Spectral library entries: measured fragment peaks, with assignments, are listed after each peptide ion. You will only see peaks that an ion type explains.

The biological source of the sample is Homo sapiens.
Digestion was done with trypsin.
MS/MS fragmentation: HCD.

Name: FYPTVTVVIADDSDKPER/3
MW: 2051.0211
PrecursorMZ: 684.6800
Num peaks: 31
120.0810 505 F immonium
136.0759 783 Y immonium
171.1134 223 int. PT-28
173.1285 110 int. TV-28
175.1190 144 y1
181.0975 281 int. PT-18
199.1078 262 int. PT
201.1239 212 int. TV
280.1665 214 int. PTV-18
283.1443 999 a2
298.1765 163 int. PTV
311.1393 134 b2
399.2228 194 int. PTVT
401.2138 234 y3
529.3083 291 y4
573.2737 183 y10^2
581.3057 462 y16^3
597.3619 153 int. PTVTVV
622.8095 209 y11^2
672.3461 110 y12^2
722.8674 331 y13^2
731.3680 113 y6
772.4009 231 y14^2
822.9297 299 y15^2
846.3992 150 y7
871.4503 651 y16^2
961.4194 264 y8
1026.5139 116 prec^2
1032.4559 539 y9
1145.5452 417 y10
1244.6117 399 y11
Chance of being right: 0.99

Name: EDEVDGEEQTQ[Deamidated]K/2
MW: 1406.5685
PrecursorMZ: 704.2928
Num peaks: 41
102.0553 521 a1
129.1022 110 y1-18
130.0861 111 y1-17
147.1127 199 y1
187.0715 65 int. GE
201.1235 117 int. EV-28
211.1081 41 int. EV-18
212.1040 43 int. QT-18
217.0818 245 a2
227.0661 766 b2-18
229.1179 67 int. EV
230.1139 47 int. QT
240.0972 73 int. EQ-18
241.0820 49 int. EE-18
245.0767 548 b2
258.1087 50 int. EQ
258.1448 110 y2-18
259.0931 39 int. EE
276.1553 100 y2
284.0877 43 int. DGE-18
302.0975 127 int. DGE
316.1144 41 int. GEE
346.1240 60 a3
356.1082 451 b3-18
374.1190 403 b3
377.2026 357 y3
431.1400 119 int. DGEE
455.1779 44 b4-18
487.2515 88 y4-18
505.2607 186 y4
616.2959 102 y5-18
634.3028 280 y5
763.3429 88 y6
802.3568 65 y7-18
820.3658 601 y7
917.3826 141 y8-18
918.3791 145 y8-18 iso1
935.3932 999 y8
1016.4445 52 y9-18
1034.4641 243 y9
1163.5071 75 y10
Chance of being right: 0.99

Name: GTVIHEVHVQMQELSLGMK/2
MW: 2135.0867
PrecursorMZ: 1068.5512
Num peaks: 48
110.0719 253 H immonium
129.1025 182 y1-18
147.1127 103 y1
240.1342 490 b3-18
258.1452 261 b3
278.1538 63 y2
335.1752 635 y3
366.1780 74 int. HEV
448.2585 424 y4
480.2950 176 a5
508.2874 555 b5
535.2902 495 y5
609.3347 86 a6
619.3181 72 b6-18
637.3297 999 b6
648.3764 229 y6
708.4038 63 a7
718.3890 188 b7-18
735.8571 67 b13-18^2
736.3997 817 b7
744.8623 353 b13^2
777.4176 160 y7
801.4071 284 b14^2
835.9210 408 b15-18^2
844.9269 84 b15^2
855.4376 59 b8-18
873.4587 472 b8
883.4386 923 y15^2
892.4603 92 b16-18^2
929.9777 387 b17^2
939.9780 369 y16^2
972.5245 498 b9
989.5153 176 y17^2
995.4914 87 b18^2
1036.5219 229 y9
1059.5480 536 prec-18^2
1060.0421 762 prec-17^2
1100.5861 190 b10
1164.5786 580 y10
1231.6151 207 b11
1263.6433 397 y11
1359.6946 71 b12
1400.7024 908 y12
1488.7141 152 b13
1499.7688 448 y13
1601.8102 204 b14
1628.8090 354 y14
1765.8657 249 y15
Chance of being right: 0.99